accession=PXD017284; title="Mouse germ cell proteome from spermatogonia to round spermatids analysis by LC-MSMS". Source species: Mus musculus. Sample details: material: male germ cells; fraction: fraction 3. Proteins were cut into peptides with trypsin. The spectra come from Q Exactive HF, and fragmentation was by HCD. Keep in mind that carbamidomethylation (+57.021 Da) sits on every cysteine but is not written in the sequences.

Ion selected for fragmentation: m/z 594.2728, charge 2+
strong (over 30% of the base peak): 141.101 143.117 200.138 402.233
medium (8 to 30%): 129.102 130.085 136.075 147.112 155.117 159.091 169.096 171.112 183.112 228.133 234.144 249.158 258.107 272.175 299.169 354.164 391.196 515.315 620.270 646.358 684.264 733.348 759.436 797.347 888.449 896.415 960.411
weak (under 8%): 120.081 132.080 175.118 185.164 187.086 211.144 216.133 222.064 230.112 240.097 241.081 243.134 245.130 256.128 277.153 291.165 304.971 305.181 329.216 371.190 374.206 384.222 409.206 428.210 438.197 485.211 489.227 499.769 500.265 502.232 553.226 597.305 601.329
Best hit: NIYLMDM[Oxidation]SGK (confidence 98%)
Formula: C50H82N12O17S2
Monoisotopic mass: 1186.5362 Da
Precursor error: -4.4 ppm
Share of listed intensity explained: 41%
Bond coverage: 7 of 9
From protein: Replication protein A 70 kDa DNA-binding subunit (Rpa1, Q8VEE4)
Protein positions: 354-363
Species: Mus musculus
Order not shown by the fragments: N1-I2, S8-G9
Marked peaks: 200.138 a2; 228.133 b2; 136.075 Imm-Y; 129.102 y1-H2O; 896.415 y8-CH4SO; 960.411 y8; 147.112 y1; 684.264 y6; 620.270 y6-CH4SO; 797.347 y7; 733.348 y7-CH4SO; 391.196 b3; 130.085 y1-NH3; 489.227 y5-CH4SO; 438.197 y4; 553.226 y5; 291.165 y3